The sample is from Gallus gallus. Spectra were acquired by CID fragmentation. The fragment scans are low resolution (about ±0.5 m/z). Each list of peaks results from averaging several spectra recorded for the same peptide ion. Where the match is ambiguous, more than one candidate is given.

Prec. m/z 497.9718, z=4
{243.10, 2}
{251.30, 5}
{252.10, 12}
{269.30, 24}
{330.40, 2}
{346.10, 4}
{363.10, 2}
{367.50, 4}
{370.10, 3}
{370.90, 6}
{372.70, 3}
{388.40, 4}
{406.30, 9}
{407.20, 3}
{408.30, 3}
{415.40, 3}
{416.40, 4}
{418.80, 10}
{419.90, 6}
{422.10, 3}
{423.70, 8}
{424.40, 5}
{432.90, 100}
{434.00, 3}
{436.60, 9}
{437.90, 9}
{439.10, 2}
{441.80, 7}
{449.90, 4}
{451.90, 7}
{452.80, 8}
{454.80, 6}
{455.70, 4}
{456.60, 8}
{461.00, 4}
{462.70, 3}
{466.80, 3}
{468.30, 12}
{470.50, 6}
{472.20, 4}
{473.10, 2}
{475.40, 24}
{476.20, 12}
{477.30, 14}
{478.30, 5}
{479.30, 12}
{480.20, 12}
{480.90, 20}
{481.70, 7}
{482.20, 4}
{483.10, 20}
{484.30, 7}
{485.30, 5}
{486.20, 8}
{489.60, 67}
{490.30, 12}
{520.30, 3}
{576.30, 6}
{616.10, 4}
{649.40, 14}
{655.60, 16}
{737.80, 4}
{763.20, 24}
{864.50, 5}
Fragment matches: 763.20 is y9, 483.10 is y12 2+, 649.40 is b16 2+, 406.30 is y4, 456.60 is b10 2+, 251.30 is b2, 407.20 is y4 isotope
Likeliest peptide: HLSEAASGSAGGSGGADGGGSGSR
Reliability: 0.99
Molecular formula: C75H121N29O35 | Explained intensity: 13% | Bond coverage: 6 of 23 | Order not shown by the fragments: H1-L2, S3-A10, S13-G15, D17-G20, S21-R24